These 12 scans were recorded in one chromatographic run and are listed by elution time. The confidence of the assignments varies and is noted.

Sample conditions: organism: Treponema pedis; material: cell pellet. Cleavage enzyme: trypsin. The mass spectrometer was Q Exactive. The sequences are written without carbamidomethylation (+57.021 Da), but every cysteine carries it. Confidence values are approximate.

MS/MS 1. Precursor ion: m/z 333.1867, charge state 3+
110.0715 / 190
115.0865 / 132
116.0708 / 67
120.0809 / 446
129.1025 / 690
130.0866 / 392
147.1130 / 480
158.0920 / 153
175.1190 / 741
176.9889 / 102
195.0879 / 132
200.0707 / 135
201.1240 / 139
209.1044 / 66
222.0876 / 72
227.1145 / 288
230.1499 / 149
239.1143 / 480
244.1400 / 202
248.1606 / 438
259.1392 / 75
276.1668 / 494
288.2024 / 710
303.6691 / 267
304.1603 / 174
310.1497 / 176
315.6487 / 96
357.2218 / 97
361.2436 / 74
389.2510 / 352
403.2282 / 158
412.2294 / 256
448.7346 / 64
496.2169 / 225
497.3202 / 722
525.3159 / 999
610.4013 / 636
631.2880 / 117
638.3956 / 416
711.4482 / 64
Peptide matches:
- THAADILTR (prob. 0.99)
Peak identities: immonium H 110.0715, y1-17 158.0920, y1 175.1190, b2 239.1143, y2-17 259.1392, y2 276.1668, b3 310.1497, y3 389.2510, b5 496.2169

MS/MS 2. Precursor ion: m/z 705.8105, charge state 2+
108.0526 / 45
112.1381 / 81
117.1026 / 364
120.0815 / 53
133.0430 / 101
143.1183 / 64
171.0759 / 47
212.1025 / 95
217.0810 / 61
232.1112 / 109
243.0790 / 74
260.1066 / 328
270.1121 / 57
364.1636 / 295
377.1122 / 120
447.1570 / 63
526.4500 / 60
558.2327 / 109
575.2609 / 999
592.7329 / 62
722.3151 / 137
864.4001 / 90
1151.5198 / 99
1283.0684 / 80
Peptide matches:
- VCTDAAAFPNCGK (prob. 0.90)
Peak identities: immonium F 120.0815, immonium C(cam) 133.0430, internal PN 212.1025, internal TD 217.0810, a2 232.1112, b2 260.1066, y3 364.1636, internal CTD 377.1122, y5-17 558.2327, y5 575.2609, y8 864.4001, y11 1151.5198

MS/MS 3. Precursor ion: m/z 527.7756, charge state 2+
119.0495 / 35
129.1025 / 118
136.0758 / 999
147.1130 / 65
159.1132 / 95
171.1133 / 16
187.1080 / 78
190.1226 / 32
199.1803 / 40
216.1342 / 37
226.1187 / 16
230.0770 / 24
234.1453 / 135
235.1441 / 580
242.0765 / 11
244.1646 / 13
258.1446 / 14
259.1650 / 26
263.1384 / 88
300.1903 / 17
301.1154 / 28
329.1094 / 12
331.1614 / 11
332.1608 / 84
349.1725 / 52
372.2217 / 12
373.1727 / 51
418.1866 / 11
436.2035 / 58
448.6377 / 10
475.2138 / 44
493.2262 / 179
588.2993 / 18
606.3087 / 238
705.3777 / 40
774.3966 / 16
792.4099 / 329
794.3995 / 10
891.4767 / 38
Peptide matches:
- YVSVLGSDSK (prob. 0.99)
Peak identities: y1-18 129.1025, immonium Y 136.0758, y1 147.1130, internal VS-28 159.1132, internal LG 171.1133, internal VS 187.1080, y2-18 216.1342, y2 234.1453, a2 235.1441, internal LGS 258.1446, b2 263.1384, internal SVL 300.1903, y3-18 331.1614, b3-18 332.1608, y3 349.1725, internal LGSD 373.1727, y4 436.2035, y5-18 475.2138, y5 493.2262, y6-18 588.2993, y6 606.3087, y7 705.3777, y8-18 774.3966, y8 792.4099, y9 891.4767

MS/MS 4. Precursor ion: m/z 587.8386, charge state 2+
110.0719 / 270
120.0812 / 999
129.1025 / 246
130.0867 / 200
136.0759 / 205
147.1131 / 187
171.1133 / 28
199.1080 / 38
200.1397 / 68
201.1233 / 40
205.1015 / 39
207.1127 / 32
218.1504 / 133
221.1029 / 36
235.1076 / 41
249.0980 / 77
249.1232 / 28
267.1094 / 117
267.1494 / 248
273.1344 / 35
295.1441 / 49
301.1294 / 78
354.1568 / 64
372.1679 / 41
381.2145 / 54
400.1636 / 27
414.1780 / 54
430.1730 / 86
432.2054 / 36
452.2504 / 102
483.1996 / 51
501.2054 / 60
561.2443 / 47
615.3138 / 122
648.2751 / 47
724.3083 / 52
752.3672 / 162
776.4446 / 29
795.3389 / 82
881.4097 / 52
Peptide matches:
- TPSIITSTVAGK (prob. 0.90)
Peak identities: y1-18 129.1025, y1-17 130.0867, y1 147.1131, a2 171.1133, b2 199.1080, b4-18 381.2145, y8 776.4446
Looks chimeric with: FFEHYAYAK [z=2] - y2 218.1504, b2 295.1441, y4 452.2504, b4 561.2443, y5 615.3138, b5 724.3083, y6 752.3672, y7 881.4097

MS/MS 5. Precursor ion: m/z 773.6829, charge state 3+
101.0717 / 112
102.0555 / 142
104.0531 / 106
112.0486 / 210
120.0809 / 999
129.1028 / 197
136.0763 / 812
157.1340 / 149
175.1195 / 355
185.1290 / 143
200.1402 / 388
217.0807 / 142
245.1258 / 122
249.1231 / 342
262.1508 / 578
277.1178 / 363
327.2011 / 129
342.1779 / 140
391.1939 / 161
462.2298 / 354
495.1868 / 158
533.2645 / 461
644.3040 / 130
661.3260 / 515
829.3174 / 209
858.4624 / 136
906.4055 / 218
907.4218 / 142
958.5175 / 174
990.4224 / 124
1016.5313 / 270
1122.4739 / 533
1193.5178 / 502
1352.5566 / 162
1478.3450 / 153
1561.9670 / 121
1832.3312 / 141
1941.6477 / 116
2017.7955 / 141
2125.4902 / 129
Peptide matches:
- FEM[+15.9949]AYNGIAIASENMQAAESR (prob. 0.99)
Peak identities: immonium Q 101.0717, immonium E 102.0555, immonium M 104.0531, immonium F 120.0809, immonium Y 136.0763, internal IA-28 157.1340, y1 175.1195, internal IA 185.1290, internal SE 217.0807, y2-17 245.1258, a2 249.1231, y2 262.1508, b2 277.1178, y3 391.1939, y4 462.2298, b4 495.1868, y5 533.2645, y6-17 644.3040, y6 661.3260, b7 829.3174, y8 906.4055, y10 1122.4739, y11 1193.5178

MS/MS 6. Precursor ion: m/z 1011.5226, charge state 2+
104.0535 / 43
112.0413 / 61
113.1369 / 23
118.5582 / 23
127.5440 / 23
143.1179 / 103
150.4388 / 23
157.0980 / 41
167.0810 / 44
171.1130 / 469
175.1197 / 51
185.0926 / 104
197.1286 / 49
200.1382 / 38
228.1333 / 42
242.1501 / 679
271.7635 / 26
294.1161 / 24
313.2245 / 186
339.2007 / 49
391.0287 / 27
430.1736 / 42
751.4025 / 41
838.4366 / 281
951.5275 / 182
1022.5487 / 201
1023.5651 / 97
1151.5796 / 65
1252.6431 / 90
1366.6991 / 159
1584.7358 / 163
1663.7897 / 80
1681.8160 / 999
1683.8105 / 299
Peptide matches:
- IGAVPSMNTEALSFNTTIR (prob. 0.99)
Peak identities: immonium M 104.0535, a2 143.1179, internal PS-28 157.0980, internal PS-18 167.0810, b2 171.1130, y1 175.1197, internal PS 185.0926, internal VP 197.1286, internal GAV 228.1333, b3 242.1501, internal PSMN 430.1736, y6 751.4025, y7 838.4366, y8 951.5275, y9 1022.5487, y11 1252.6431, y12 1366.6991, y15-18 1663.7897, y15 1681.8160

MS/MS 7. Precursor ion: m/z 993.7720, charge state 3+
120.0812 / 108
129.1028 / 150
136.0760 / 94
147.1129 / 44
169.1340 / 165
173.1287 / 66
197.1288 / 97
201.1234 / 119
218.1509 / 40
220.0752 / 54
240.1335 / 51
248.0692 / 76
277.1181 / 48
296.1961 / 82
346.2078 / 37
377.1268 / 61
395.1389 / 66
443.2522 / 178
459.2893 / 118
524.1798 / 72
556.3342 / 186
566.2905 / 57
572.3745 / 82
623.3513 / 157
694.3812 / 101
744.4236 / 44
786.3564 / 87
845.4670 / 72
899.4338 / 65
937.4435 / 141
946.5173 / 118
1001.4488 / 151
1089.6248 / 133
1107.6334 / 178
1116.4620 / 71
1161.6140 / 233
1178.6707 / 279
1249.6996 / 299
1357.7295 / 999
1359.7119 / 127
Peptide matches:
- CSFEVAGYDLGMGVTYLDPNSSQM[+15.9949]GHK (prob. 0.60)
Peak identities: immonium F 120.0812, y1-18 129.1028, immonium Y 136.0760, y1 147.1129, a2 220.0752, b2 248.0692, b3-18 377.1268, b3 395.1389, b4 524.1798, y9-64 937.4435, y9 1001.4488, y10 1116.4620
Looks chimeric with: LSLEIKPAPSAAALGSLPVSQTTGDILQAK [z=3] - b2 201.1234, y2 218.1509, y3 346.2078, b4 443.2522, y4 459.2893, b5 556.3342, y5 572.3745, y7 744.4236, y8 845.4670, y9 946.5173, b11 1107.6334, y11 1161.6140, b12 1178.6707, y13 1357.7295

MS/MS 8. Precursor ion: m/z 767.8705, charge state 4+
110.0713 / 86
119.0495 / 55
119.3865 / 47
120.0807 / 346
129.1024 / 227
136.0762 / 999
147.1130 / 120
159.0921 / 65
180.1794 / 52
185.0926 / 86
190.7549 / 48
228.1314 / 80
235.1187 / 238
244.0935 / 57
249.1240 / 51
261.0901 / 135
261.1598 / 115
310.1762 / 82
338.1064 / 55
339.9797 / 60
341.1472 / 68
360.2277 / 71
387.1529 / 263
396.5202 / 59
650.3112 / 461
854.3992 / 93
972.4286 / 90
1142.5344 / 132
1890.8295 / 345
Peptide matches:
- MEALSLSAYLVPSSDPHQSEYLPENYK (prob. 0.60)
Peak identities: immonium H 110.0713, y1-18 129.1024, immonium Y 136.0762, y1 147.1130, internal PS 185.0926, internal PH 235.1187, internal EN 244.0935, b2 261.0901, y2 310.1762, internal PEN 341.1472, internal PSSD 387.1529, y5 650.3112, y9 1142.5344, y16 1890.8295

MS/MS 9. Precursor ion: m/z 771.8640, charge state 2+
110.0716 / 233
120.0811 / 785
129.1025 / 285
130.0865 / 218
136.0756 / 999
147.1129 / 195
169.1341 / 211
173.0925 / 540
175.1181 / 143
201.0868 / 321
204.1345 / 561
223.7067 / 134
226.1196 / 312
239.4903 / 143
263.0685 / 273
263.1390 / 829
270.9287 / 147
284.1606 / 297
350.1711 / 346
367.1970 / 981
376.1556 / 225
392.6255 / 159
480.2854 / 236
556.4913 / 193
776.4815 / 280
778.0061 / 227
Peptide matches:
- EALDM[+15.9949]LENMIYGK (prob. 0.75)
- EALDMLENM[+15.9949]IYGK (prob. 0.10)
The fragments leave the site open.
Peak identities (best match): y1-18 129.1025, y1-17 130.0865, immonium Y 136.0756, y1 147.1129, a2 173.0925, b2 201.0868, y2 204.1345, internal DM[+15.9949] 263.0685, y3-17 350.1711, y3 367.1970, internal LDM[+15.9949] 376.1556, y4 480.2854

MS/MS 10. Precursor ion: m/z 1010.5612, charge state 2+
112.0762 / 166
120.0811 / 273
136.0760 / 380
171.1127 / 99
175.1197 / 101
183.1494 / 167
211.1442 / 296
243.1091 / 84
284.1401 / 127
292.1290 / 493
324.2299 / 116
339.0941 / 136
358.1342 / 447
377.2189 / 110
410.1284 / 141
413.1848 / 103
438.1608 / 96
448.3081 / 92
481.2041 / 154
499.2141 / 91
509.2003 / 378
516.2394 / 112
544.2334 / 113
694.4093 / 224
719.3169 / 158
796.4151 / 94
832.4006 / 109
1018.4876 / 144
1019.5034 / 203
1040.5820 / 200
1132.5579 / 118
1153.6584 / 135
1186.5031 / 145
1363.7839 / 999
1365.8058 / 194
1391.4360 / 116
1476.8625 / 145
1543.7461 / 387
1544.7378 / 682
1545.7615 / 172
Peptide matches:
- AGNDSVIPILFQAGYLTIK (prob. 0.90)
Peak identities: immonium F 120.0811, immonium Y 136.0760, b3 243.1091, internal AGY 292.1290, b4 358.1342, a6 516.2394, b6 544.2334, y6 694.4093, y9 1040.5820, y10 1153.6584, y12 1363.7839, y13 1476.8625

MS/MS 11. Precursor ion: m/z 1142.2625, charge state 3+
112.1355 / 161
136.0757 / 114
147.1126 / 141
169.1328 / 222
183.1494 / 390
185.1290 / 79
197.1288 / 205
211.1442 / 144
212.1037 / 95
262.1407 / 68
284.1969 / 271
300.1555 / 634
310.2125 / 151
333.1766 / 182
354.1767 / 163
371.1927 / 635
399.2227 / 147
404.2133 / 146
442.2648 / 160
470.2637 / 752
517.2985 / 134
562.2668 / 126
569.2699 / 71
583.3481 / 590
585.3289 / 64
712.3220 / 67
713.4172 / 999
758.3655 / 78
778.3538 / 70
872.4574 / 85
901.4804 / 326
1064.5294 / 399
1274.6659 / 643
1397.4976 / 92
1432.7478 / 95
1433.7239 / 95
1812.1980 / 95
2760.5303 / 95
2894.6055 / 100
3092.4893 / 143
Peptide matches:
- ADLAVIIGASDVVNPAANTAEGTPIYGMPVLAADK (prob. 0.90)
Peak identities: immonium Y 136.0757, y1 147.1126, internal PV-28 169.1328, internal PI-28 183.1494, internal LA 185.1290, internal PV 197.1288, internal PI 211.1442, internal NP 212.1037, y2 262.1407, internal LAV 284.1969, b3 300.1555, internal PVL 310.2125, y3 333.1766, internal NPAA 354.1767, b4 371.1927, internal DLAV 399.2227, y4 404.2133, a5 442.2648, b5 470.2637, y5 517.2985, internal PIYGM 562.2668, b6 583.3481, y7 713.4172, y9 901.4804, y14 1432.7478

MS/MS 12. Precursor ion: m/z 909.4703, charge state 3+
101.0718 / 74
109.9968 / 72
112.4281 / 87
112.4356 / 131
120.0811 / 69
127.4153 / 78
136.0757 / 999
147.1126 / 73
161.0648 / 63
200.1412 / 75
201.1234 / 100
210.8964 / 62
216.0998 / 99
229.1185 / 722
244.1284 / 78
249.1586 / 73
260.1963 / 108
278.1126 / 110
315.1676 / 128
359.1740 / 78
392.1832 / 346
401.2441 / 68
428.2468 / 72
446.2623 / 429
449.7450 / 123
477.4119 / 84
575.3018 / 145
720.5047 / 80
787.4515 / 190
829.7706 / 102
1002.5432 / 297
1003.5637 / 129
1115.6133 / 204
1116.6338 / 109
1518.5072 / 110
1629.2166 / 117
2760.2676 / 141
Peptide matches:
- VEYINPFSEAAYNILSQVLEGEIK (prob. 0.90)
Peak identities: immonium Q 101.0718, immonium F 120.0811, immonium Y 136.0757, y1 147.1126, a2 201.1234, b2 229.1185, y2 260.1963, internal YN 278.1126, internal SQV 315.1676, b3 392.1832, y4-18 428.2468, y4 446.2623, y8-17^2+ 449.7450, y5 575.3018, y7 787.4515, y9 1002.5432, y10 1115.6133